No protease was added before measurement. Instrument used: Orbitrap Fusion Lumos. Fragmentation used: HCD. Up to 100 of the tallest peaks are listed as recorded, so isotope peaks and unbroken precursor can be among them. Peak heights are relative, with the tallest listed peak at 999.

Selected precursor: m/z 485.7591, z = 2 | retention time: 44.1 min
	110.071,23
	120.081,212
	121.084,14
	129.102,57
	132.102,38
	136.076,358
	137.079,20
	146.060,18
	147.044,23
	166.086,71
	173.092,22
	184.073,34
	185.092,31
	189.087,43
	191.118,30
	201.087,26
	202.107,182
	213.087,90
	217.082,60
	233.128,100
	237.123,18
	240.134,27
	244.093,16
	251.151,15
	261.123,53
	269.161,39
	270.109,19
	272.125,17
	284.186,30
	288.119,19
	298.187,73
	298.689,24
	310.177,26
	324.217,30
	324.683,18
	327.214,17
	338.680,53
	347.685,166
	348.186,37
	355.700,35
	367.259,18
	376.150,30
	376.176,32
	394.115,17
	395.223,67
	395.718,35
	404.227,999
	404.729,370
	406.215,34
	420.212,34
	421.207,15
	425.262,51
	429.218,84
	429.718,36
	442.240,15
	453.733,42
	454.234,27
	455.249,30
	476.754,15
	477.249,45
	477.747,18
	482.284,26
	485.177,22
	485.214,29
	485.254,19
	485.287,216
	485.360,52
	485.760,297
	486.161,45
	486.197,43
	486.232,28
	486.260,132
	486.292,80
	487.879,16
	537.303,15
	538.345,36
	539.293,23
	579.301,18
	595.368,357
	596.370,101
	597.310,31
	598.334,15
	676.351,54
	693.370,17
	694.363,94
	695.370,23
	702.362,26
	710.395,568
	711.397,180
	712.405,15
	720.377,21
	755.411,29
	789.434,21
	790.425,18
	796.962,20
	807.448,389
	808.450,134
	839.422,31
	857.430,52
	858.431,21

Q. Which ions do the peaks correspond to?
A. 132.102 y1 +I | 269.161 y2 +H | 425.262 y3 +R | 538.345 y4 +I | 595.368 y5 +G | 298.187 y5(2+) | 710.395 y6 +D | 355.700 y6(2+) | 807.448 y7 +P | 404.227 y7(2+) | 261.123 b2 +YP | 376.150 b3 +D | 702.362 b6 +GIR | 839.422 b7 +H | 420.212 b7(2+) | 251.151 y2-H2O | 693.370 y6-NH3 | 789.434 y7-H2O | 790.425 y7-NH3 | 395.223 y7-H2O(2+) | 395.718 y7-NH3(2+) | 233.128 a2 | 476.754 precursor-H2O(2+) | 477.249 precursor-NH3(2+) | 485.760 precursor(2+) | 185.092 internal PD-CO | 213.087 internal PD | 270.109 internal PDG | 327.214 internal GIR | 442.240 internal DGIR | 539.293 internal PDGIR | 676.351 internal PDGIRH | 110.071 imm(H) | 136.076 imm(Y) | 137.079 imm(Y) 13C | 298.689 y5(2+) 13C | 404.729 y7(2+) 13C | 477.747 precursor-NH3(2+) 13C | 596.370 y5 13C | 711.397 y6 13C | 712.405 y6 13C2 | 808.450 y7 13C

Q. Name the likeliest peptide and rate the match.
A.
* YPDGIRHI	very strong, 99%

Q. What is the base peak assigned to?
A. The ion y7(2+) accounts for m/z 404.227: the last 7 residues (PDGIRHI), charge 2+.

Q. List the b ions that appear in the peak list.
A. b2, b3, b6 and b7.